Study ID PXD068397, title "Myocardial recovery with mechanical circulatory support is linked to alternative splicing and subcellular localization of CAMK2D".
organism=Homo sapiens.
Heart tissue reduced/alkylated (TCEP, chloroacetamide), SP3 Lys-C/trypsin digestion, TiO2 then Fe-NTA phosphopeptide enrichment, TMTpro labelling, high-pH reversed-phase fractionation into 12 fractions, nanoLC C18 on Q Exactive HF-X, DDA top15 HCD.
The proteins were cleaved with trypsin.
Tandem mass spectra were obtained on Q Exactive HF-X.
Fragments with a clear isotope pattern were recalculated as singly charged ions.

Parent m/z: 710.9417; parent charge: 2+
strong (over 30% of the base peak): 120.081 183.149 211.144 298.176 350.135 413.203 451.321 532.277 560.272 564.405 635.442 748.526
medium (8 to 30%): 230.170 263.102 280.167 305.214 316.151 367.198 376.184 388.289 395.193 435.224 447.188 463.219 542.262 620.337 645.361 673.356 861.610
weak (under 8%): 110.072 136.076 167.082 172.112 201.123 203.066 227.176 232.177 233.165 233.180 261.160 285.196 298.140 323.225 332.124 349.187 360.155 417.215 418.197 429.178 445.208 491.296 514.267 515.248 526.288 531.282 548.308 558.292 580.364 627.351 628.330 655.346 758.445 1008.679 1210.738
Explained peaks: 120.081 = immonium F, 183.149 = a2, 201.123 = internal LS, 203.066 = internal SD, 211.144 = b2, 227.176 = internal IL, 233.165 = internal FI-CO, 261.160 = internal FI, 263.102 = internal DF, 280.167 = b3-H2O, 298.140 = internal LSD-H2O, 298.176 = b3, 305.214 = tag ion, 316.151 = internal LSD, 332.124 = internal SDF-H2O, 350.135 = internal SDF, 376.184 = internal DFI, 395.193 = b4-H2O, 413.203 = b4, 451.321 = y1, 463.219 = internal LSDF, 532.277 = a5, 542.262 = b5-H2O, 560.272 = b5, 564.405 = y2, 635.442 = y3, 645.361 = a6, 655.346 = b6-H2O, 673.356 = b6, 748.526 = y4, 861.610 = y5, 1008.679 = y6, 1210.738 = y8
Candidates:
1) PLSDFILALK[+304.2071] (0.99)
Formula: C62[13C]7H114N12[15N]2O17; Share of listed intensity explained: 84%; Bond coverage: 8 of 9; Source protein: Mitochondrial chaperone BCS1 (BCS1L, Q9Y276); Residues: 2-11; Organism: Homo sapiens; Neutral mass: 1419.869 Da